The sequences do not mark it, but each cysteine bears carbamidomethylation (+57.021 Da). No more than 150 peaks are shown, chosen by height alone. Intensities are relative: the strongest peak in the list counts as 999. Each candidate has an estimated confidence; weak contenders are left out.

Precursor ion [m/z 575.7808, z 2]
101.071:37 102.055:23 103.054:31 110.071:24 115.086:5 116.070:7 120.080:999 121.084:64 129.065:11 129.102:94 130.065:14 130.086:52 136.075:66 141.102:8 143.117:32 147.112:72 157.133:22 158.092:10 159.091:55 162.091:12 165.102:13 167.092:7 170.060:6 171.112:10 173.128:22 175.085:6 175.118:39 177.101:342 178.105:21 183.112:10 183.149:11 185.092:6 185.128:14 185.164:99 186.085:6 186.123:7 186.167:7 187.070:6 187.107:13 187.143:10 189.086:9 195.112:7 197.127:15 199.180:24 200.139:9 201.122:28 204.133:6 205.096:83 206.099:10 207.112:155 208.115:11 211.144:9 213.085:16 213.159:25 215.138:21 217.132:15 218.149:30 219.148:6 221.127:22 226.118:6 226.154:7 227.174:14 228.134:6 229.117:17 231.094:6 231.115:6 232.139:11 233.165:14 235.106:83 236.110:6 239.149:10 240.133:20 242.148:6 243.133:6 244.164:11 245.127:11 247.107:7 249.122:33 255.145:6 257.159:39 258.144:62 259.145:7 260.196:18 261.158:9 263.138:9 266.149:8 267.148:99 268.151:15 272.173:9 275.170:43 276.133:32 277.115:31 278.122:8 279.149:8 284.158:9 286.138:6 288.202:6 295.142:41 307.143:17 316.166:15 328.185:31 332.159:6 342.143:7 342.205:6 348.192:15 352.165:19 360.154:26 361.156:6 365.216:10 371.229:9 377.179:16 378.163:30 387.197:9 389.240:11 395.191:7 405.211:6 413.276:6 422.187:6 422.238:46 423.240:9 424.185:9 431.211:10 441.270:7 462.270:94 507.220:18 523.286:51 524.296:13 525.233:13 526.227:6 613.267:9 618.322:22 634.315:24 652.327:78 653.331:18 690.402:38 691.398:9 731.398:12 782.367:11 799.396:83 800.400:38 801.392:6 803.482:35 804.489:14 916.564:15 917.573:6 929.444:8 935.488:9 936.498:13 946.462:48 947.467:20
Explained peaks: immonium Q 101.071, immonium E 102.055, immonium F 120.080, immonium F isotope 121.084, y1-H2O 129.102, y1-NH3 130.086, y1 147.112, a2 177.101, a2 isotope 178.105, b2 205.096, b2 isotope 206.099, int ET-H2O 213.085, int TF-CO 221.127, int ET 231.094, int TF 249.122, y2-H2O 257.159, y2-NH3 258.144, y2-NH3 isotope 259.145, int FF-CO 267.148, int FF-CO isotope 268.151, y2 275.170, int FQ 276.133, int FE 277.115, int FF 295.142, b3 352.165, int FET-H2O 360.154, int FET-H2O isotope 361.156, int TFQ 377.179, int FET 378.163, y3-NH3 405.211, y3 422.238, y3 isotope 423.240, int FFE 424.185, y4 523.286, int FFET 525.233, y5-H2O 634.315, y5 652.327, y5 isotope 653.331, y6-NH3 782.367, y6 799.396, y6 isotope 800.400, y7-NH3 929.444, y7 946.462, y7 isotope 947.467
First choice: GFFFETFQK, confident
Elemental formula: C58H75N11O14
Theoretical neutral mass: 1149.5495 Da
Error: -2.1 ppm
Explained intensity: 61%
Backbone bonds with an ion: 7 of 8
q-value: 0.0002
Residues the ladder does not order: G1-F2

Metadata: Enzyme: trypsin. Recorded with HCD fragmentation (instrument: Q Exactive HF).